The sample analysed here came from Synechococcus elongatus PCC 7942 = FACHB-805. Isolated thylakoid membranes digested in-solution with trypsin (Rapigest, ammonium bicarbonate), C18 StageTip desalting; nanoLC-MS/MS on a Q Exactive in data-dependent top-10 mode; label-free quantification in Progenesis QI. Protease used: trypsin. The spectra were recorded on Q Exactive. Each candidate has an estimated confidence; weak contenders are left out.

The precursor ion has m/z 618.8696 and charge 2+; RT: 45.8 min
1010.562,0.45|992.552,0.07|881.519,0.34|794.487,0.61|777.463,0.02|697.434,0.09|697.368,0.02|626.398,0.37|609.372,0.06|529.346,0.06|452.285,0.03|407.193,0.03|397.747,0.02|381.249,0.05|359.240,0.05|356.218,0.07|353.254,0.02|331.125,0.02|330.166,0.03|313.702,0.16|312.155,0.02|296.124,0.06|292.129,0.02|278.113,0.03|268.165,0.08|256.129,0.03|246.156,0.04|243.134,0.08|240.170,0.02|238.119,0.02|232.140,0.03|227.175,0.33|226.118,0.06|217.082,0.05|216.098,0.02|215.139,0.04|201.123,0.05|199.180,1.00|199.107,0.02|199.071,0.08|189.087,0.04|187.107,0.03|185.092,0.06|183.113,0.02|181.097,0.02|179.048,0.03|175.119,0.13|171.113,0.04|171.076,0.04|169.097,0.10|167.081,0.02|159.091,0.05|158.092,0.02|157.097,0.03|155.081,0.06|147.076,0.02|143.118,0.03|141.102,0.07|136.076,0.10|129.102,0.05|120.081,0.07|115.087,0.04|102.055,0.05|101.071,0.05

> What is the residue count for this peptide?
Peptide length = 12 residues.

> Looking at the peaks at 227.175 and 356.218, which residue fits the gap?
Here the gap is 129.043, a match for glutamate (E) with its residue mass of 129.043.

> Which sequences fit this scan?
LIESPAPGIIAR
ID confidence: 99%
Competing matches: none in contention

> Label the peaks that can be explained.
102.055 imm. E
141.102 int. PA-28
143.118 int. GI-28
155.081 int. PG
157.097 int. SP-28
158.092 y1-17
167.081 int. SP-18
169.097 int. PA
171.113 int. GI
175.119 y1
185.092 int. SP
189.087 int. ES-28
199.071 int. ES-18
199.180 a2
215.139 int. IE-28
217.082 int. ES
226.118 int. APG
227.175 b2
238.119 int. SPA-18
243.134 int. IE
246.156 y2
256.129 int. SPA
268.165 int. PGI
312.155 int. IES-18
313.702 y6^2
330.166 int. IES
356.218 b3
359.240 y3
381.249 int. PGII
397.747 y8^2
452.285 int. PGIIA
529.346 y5
609.372 y6-17
626.398 y6
697.434 y7
777.463 y8-17
794.487 y8
881.519 y9
992.552 y10-18
1010.562 y10

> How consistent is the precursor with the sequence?
Theory gives m/z 618.8692; the error is then +0.7 ppm.

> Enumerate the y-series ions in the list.
y1, y2, y3, y5, y6, y7, y8, y9 and y10.